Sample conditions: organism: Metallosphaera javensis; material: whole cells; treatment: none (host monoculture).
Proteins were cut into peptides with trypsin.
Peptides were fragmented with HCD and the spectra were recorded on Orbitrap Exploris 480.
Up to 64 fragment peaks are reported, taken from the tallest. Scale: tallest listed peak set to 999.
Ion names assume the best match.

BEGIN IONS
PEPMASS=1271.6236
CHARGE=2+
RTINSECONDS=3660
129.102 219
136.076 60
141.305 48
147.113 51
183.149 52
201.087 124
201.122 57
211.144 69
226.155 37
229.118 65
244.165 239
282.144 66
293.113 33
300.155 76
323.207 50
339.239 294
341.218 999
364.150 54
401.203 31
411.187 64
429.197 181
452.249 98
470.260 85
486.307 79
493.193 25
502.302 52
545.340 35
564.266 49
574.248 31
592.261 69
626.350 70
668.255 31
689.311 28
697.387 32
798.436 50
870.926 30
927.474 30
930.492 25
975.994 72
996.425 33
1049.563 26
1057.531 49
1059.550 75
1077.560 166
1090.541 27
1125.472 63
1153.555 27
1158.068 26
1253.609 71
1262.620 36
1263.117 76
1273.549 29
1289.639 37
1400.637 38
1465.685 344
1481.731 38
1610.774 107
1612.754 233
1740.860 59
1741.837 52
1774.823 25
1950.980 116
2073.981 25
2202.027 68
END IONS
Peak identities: 129.10 y1-H2O, 136.08 imm Y, 147.11 y1, 183.15 PL-CO internal, 201.09 AE internal, 201.12 a2, 211.14 PL internal, 226.16 y2-H2O, 229.12 b2, 244.17 y2, 282.14 b3-H2O, 293.11 EY internal, 300.16 b3, 323.21 y3-H2O, 339.24 PLK internal, 341.22 y3, 364.15 AEY internal, 401.20 a4, 411.19 b4-H2O, 429.20 b4, 452.25 y4-H2O, 470.26 y4, 486.31 PLKF internal, 502.30 YPLK internal, 564.27 a5, 574.25 b5-H2O, 592.26 b5, 626.35 y6, 668.26 PDYYE internal, 689.31 b6, 697.39 y7, 798.44 y8, 870.93 y15^2, 927.47 y9, 930.49 b8, 975.99 y17^2, 1049.56 a9, 1057.53 y18^2, 1059.55 b9-H2O, 1077.56 b9, 1090.54 y10, 1253.61 y11, 1262.62 precursor-H2O^2, 1263.12 precursor-NH3^2, 1289.64 b11, 1465.69 y13, 1612.75 y14, 1740.86 y15, 1950.98 y17, 2202.03 b19
Best hit: EVAEYPLKFPDYYETAGVEPPK (firm, 99%)
Mods: none
Theoretical neutral mass: 2541.2315 Da
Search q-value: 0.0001
Neutral mass: 2541.233 Da
Stretches of unproven order: E1-V2, P10-D11, G17-V18